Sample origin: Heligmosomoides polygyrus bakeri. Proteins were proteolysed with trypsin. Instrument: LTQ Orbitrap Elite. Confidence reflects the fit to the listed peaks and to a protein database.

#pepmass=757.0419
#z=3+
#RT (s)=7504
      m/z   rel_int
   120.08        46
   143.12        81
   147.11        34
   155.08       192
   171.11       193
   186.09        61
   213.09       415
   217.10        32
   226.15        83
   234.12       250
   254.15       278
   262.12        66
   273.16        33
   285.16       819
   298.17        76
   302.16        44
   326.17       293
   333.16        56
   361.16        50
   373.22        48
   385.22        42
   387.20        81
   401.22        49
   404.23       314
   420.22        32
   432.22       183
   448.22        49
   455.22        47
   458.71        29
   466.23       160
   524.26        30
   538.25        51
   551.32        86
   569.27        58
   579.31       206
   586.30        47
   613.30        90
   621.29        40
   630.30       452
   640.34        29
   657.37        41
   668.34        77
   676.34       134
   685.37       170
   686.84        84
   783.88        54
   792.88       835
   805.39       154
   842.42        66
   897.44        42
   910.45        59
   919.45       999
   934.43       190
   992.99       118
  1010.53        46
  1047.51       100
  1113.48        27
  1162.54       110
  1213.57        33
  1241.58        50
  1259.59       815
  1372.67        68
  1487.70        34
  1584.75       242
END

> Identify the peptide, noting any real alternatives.
VANFPGVPDIPDIEEGSFTHK
Match confidence: high

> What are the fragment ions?
147.11 = y1; 385.22 = y3; 676.34 = y6; 805.39 = y7; 934.43 = y8; 1047.51 = y9; 524.26 = y9++; 1162.54 = y10; 1259.59 = y11; 630.30 = y11++; 1372.67 = y12; 686.84 = y12++; 1487.70 = y13; 1584.75 = y14; 792.88 = y14++; 842.42 = y15++; 919.45 = y17++; 992.99 = y18++; 171.11 = b2; 285.16 = b3; 432.22 = b4; 586.30 = b6; 685.37 = b7; 897.44 = b9; 1010.53 = b10; 458.71 = y8-H2O++; 1241.58 = y11-H2O; 621.29 = y11-H2O++; 783.88 = y14-H2O++; 910.45 = y17-H2O++; 569.27 = b6-NH3; 668.34 = b7-NH3; 143.12 = a2; 404.23 = a4; 657.37 = a7; 155.08 = PG internal; 186.09 = AN internal; 213.09 = PD internal; 234.12 = NF-CO internal; 254.15 = PGV internal; 262.12 = NF internal; 326.17 = PDI internal; 333.16 = ANF internal; 401.22 = FPGV internal; 466.23 = PGVPD internal; 538.25 = PDIPD internal; 579.31 = PGVPDI internal; 120.08 = imm. F

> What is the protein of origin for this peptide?
Secreted protein (HPBE_LOCUS15233, A0A3P7ZP34), residues 140 to 160.

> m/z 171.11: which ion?
At m/z 171.11: b2, corresponding to the first 2 residues (VA), charge 1+.

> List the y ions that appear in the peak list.
y1, y3, y6, y7, y8, y9, y10, y11, y12, y13, y14, y15, y17 and y18.

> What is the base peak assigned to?
m/z 919.45 is labelled y17++, which refers to the last 17 residues (PGVPDIPDIEEGSFTHK), charge 2+.